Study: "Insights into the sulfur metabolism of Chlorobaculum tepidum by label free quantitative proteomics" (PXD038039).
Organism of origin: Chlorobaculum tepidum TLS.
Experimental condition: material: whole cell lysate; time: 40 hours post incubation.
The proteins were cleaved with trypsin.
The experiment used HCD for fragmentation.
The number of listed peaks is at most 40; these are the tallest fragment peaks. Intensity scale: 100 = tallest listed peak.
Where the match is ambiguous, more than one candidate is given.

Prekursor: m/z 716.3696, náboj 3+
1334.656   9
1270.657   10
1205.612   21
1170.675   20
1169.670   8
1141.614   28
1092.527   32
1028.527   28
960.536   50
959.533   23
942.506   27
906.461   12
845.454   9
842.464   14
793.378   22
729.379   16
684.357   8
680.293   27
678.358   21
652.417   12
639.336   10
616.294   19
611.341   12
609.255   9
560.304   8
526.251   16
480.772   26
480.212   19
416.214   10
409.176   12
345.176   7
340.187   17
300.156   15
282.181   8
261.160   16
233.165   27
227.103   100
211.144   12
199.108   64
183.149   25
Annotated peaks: y5 560.30 | y7 +WV 845.45 | y8 +P 942.51 | b2 +LF 261.16 | b11 1205.61 | a2 233.17
Best candidate: LFIESTLDNATPWVGQEVK
Confidence in the match: 0.60
Neutral mass: 2146.087 Da